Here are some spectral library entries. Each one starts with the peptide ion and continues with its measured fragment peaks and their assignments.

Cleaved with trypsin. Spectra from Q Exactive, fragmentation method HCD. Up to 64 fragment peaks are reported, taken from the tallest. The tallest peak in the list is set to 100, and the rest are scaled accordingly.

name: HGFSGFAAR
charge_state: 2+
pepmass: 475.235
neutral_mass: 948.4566
mz_values: [70.065, 72.081, 74.060, 81.034, 84.045, 84.081, 85.029, 86.060, 86.097, 97.029, 103.039, 109.029, 110.072, 120.082, 127.039, 129.055, 129.103, 133.043, 133.086, 136.076, 138.067, 141.055, 147.113, 149.046, 153.055, 157.097, 158.093, 167.056, 167.094, 171.065, 175.119, 183.066, 195.088, 201.076, 215.092, 221.086, 225.044, 239.096, 244.166, 259.119, 281.138, 284.173, 295.104, 299.063, 299.147, 303.145, 313.115, 324.145, 334.666, 342.156, 348.119, 369.123, 400.084, 401.716, 447.189, 452.264, 466.233, 521.285, 532.249, 599.328, 608.320, 609.315, 755.387, 812.407]
intensity_values: [22.9, 21.4, 2.8, 3.3, 3.6, 25.0, 3.7, 2.6, 11.5, 3.6, 3.6, 6.8, 100.0, 8.0, 2.6, 2.8, 10.7, 2.2, 3.3, 21.7, 4.6, 2.6, 3.3, 4.2, 2.3, 2.8, 2.2, 11.6, 8.0, 3.9, 7.9, 9.0, 34.8, 3.7, 2.7, 5.0, 10.1, 22.6, 3.1, 6.2, 3.6, 4.0, 11.7, 13.5, 11.6, 2.4, 2.8, 6.0, 2.3, 3.9, 6.1, 13.4, 4.6, 4.6, 2.9, 7.8, 4.6, 2.6, 3.9, 5.5, 7.5, 2.9, 7.9, 17.9]
assignment: [null, null, null, null, null, null, null, null, null, null, null, null, "Imm-H", "Imm-F", null, null, null, null, null, null, null, null, null, null, null, null, "y1-NH3+", null, "a2+", null, "y1+", null, "b2+", null, null, null, null, null, null, null, null, null, null, null, null, null, null, "b3-H2O+", null, "b3+", null, null, null, null, null, null, "precursor-H2O++", "y5+", null, null, "y6+", null, "y7+", "y8+"]
Est. probability: 0.99

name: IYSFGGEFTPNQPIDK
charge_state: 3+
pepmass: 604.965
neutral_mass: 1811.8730
mz_values: [129.103, 130.050, 136.076, 142.123, 147.077, 147.113, 159.077, 173.093, 175.120, 183.150, 187.145, 197.130, 200.140, 201.124, 205.098, 207.113, 211.145, 212.103, 215.140, 216.098, 232.141, 235.109, 244.094, 245.114, 249.125, 249.161, 262.141, 277.156, 292.130, 323.137, 326.173, 340.163, 345.225, 346.178, 391.163, 406.221, 416.263, 443.156, 460.186, 472.278, 480.258, 487.302, 574.336, 575.825, 583.311, 600.329, 617.347, 625.859, 665.326, 714.385, 726.326, 736.332, 754.336, 772.364, 794.414, 811.434, 859.396, 910.475, 912.485, 913.475, 935.556, 1013.583, 1014.579, 1063.491]
intensity_values: [38.6, 23.5, 72.4, 8.0, 28.5, 11.9, 8.9, 8.1, 12.7, 12.7, 12.9, 7.9, 7.5, 8.1, 8.5, 21.4, 7.6, 22.0, 19.3, 8.1, 10.7, 9.7, 13.8, 23.3, 8.3, 56.9, 29.9, 16.5, 7.7, 8.8, 13.7, 31.5, 15.3, 8.5, 10.3, 41.8, 27.8, 7.6, 14.9, 80.3, 11.4, 17.8, 24.8, 10.8, 14.2, 9.5, 25.4, 8.6, 14.1, 17.0, 7.8, 8.9, 10.3, 14.8, 8.8, 100.0, 22.8, 11.5, 13.7, 8.2, 9.5, 7.7, 10.8, 10.5]
assignment: ["y1-H2O+", null, "Imm-Y", null, null, "y1+", null, null, null, "internal PI-CO", null, null, null, null, "internal FG", "internal SF-CO", "internal PI", "internal PN", null, null, null, "internal SF", "internal GGE", "y2-NH3+", "internal FT", "a2+", "y2+", "b2+", "internal SFG", null, "internal PID", "internal PNQ", null, "b3-H2O+", "internal FGGE", "y7++", null, null, null, "y4+", null, null, null, null, "y5-NH3+", null, null, null, "internal PNQPID", "y6+", null, "b7-H2O+", "b7+", null, "y7-NH3+", "y7+", null, null, "y8+", null, null, null, null, null]
Est. probability: 0.99

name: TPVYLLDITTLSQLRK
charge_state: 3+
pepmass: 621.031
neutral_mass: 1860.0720
mz_values: [134.060, 136.075, 147.112, 169.133, 171.113, 179.005, 187.145, 191.081, 197.128, 199.108, 199.180, 219.174, 229.116, 235.143, 249.161, 261.624, 277.154, 298.176, 299.171, 310.682, 319.198, 338.166, 341.647, 342.201, 355.194, 362.201, 401.631, 432.225, 440.717, 503.294, 574.325, 584.847, 587.353, 587.844, 602.854, 631.389, 644.386, 673.423, 730.444, 744.467, 782.458, 802.438, 818.465, 845.517, 863.499, 864.515, 946.566, 949.462, 1059.649, 1174.700, 1236.270]
intensity_values: [100.0, 7.1, 2.4, 5.9, 4.8, 2.4, 2.7, 4.4, 3.6, 6.0, 2.3, 7.9, 2.7, 3.0, 3.7, 2.6, 5.3, 4.4, 4.4, 2.8, 4.5, 4.6, 2.7, 3.0, 4.0, 5.4, 2.7, 4.6, 3.6, 4.8, 4.5, 22.2, 3.7, 4.6, 27.6, 18.2, 4.3, 7.3, 96.1, 21.6, 7.3, 10.0, 3.5, 10.7, 15.7, 4.1, 15.6, 4.7, 5.0, 6.1, 4.0]
assignment: [null, "Imm-Y", "y1+", null, "a2+", null, null, null, null, "b2+", null, null, null, null, null, null, null, "b3+", null, null, null, null, null, "internal LLD", null, null, null, null, null, null, "b5+", null, "y15+++", "y10++", null, "y5+", "y11++", null, null, "y6+", "y13++", "b7+", null, "y7+", null, null, "y8+", null, "y9+", null, null]
Est. probability: 0.99

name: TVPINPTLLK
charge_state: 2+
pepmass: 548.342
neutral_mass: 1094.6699
mz_values: [81.034, 84.045, 84.081, 86.097, 97.029, 101.071, 102.055, 103.039, 104.053, 109.029, 120.081, 127.039, 128.107, 129.055, 129.103, 130.087, 131.071, 136.076, 147.113, 149.081, 155.071, 157.134, 159.066, 159.077, 171.066, 173.129, 183.066, 183.150, 201.076, 201.124, 211.145, 212.104, 257.103, 260.198, 275.113, 294.182, 295.141, 312.193, 325.188, 373.282, 390.213, 397.280, 408.226, 425.278, 426.237, 448.286, 474.329, 505.282, 522.297, 523.290, 539.322, 571.296, 571.383, 608.379, 618.363, 619.348, 636.374, 667.416, 668.404, 685.427, 696.398, 749.454, 798.509, 895.564]
intensity_values: [4.9, 4.2, 5.2, 20.6, 3.6, 8.7, 2.9, 4.2, 3.7, 6.9, 2.6, 3.3, 5.1, 3.4, 12.5, 5.7, 2.2, 2.5, 11.2, 1.9, 2.1, 1.8, 1.6, 2.4, 4.3, 100.0, 11.2, 58.0, 7.7, 20.8, 25.0, 1.9, 2.9, 4.0, 2.6, 1.6, 2.4, 3.0, 15.8, 1.5, 1.9, 1.6, 4.8, 3.0, 3.1, 44.9, 1.8, 1.9, 1.6, 2.7, 3.6, 1.4, 22.9, 1.6, 2.5, 1.4, 5.1, 1.5, 3.0, 44.1, 1.4, 3.7, 12.4, 25.8]
assignment: [null, null, "Imm-K-NH3", "Imm-L/I", null, null, null, null, null, null, null, null, null, null, "y1-H2O+", "y1-NH3+", null, null, "y1+", null, null, null, null, null, null, "a2+", null, "internal PI-CO", null, "b2+", "internal PI", "internal NP", null, "y2+", null, "internal PTL-H2O", null, "internal PTL", "internal PIN", "y3+", null, null, null, "internal PTLL", "internal INPT", "y8++", "y4+", null, null, "internal PINPT", null, null, "y5+", null, null, null, "internal PINPTL", "y6-H2O+", "y6-NH3+", "y6+", null, null, "y7+", "y8+"]
Est. probability: 0.99